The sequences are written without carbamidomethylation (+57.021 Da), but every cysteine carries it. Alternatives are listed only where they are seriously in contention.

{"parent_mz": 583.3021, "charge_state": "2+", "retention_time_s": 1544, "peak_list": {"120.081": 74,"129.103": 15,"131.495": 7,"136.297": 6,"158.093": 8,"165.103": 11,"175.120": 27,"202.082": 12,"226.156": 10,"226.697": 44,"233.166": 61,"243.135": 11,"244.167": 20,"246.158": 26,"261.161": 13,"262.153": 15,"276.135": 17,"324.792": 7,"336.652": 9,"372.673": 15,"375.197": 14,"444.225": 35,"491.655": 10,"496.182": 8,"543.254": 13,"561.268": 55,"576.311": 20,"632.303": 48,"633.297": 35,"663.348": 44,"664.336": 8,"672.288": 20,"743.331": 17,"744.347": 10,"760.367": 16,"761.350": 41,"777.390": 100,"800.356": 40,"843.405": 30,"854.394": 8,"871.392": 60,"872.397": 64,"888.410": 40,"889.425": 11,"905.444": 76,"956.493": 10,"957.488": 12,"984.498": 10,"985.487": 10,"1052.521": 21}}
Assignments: 175.12 = y1 | 262.15 = y2 | 576.31 = y5 | 663.35 = y6 | 777.39 = y7 | 905.44 = y8 | 1052.52 = y9 | 261.16 = b2 | 158.09 = y1-NH3 | 760.37 = y7-NH3 | 444.23 = y8-H2O²⁺ | 233.17 = a2 | 202.08 = internal-NS | 276.14 = internal-FQ | 120.08 = imm(F)
Candidates, best first:
* IFQNSSNLSR (prob. 99%)
Calculated monoisotopic mass: 1164.5887 Da
Error: +0.8 ppm
Share of listed intensity explained: 42%
Neutral mass: 1164.590 Da
Order taken from the database: S6-L8
Looks chimeric with: RQEEEAGALEAGEEAR (3+), giving 246.16 = y2 | 543.25 = b4 | 561.27 = y5 | 632.30 = y6 | 761.35 = y7 | 800.36 = b7 | 871.39 = b8

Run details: Biological source: Homo sapiens. Experimental condition: strain: HEK293T; material: nuclear extract; extract: pull-down with biotinylated G4-containing core promoter DNA; treatment: vehicle (DMSO). Digest: trypsin. Instrument: Orbitrap Exploris 480; fragmentation: HCD.